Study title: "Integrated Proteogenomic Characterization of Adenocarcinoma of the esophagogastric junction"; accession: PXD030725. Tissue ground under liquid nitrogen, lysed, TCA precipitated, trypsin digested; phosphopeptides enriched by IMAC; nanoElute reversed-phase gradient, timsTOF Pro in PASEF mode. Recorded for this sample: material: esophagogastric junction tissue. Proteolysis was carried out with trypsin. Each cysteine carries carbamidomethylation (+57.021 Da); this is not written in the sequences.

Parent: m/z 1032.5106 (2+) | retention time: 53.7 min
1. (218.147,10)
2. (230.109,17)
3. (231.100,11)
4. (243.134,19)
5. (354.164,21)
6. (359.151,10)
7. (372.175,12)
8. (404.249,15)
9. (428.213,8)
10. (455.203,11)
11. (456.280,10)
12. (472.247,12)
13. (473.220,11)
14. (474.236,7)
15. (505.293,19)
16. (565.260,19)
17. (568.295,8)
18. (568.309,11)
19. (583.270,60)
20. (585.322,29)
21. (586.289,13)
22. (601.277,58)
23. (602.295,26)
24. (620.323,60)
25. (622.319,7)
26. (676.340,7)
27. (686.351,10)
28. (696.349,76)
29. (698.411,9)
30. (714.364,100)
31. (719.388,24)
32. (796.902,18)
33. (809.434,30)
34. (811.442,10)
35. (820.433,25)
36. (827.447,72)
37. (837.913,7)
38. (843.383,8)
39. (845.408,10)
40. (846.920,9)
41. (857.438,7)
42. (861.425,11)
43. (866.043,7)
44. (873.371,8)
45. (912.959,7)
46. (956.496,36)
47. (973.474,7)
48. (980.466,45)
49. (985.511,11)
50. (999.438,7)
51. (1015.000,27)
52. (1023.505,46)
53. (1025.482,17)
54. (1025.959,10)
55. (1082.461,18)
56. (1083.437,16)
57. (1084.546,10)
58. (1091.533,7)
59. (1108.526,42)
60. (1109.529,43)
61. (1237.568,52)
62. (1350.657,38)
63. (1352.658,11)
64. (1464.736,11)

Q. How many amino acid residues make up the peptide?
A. Residue count: 18.

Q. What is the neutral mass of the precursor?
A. With 1.00728 as the proton mass, (m/z − 1.00728) × 2 = 2063.007 Da.

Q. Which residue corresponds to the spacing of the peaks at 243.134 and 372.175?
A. Delta = 129.041; match: glutamate (E) (residue mass 129.043).

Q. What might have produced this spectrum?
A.
  ELETQLLEQCTVDTSVAK, 99%

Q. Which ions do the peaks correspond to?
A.
714.364,b6
696.349,b6-H2O
827.447,b7
583.270,b5-H2O
620.323,y6
601.277,b5
1237.568,y11
1023.505,precursor-H2O^2+
980.466,y9
1109.529,y10 M+1
1108.526,y10
1350.657,y12
956.496,b8
809.434,b7-H2O
820.433,y8
719.388,y7
354.164,b3-H2O
505.293,y5
243.134,b2
404.249,y4
372.175,b3
473.220,b4
359.151,ETQ internal
1084.546,b9
218.147,y2
456.280,TQLL internal
846.920,y15^2+
837.913,y15-H2O^2+

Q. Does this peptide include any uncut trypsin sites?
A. It has none.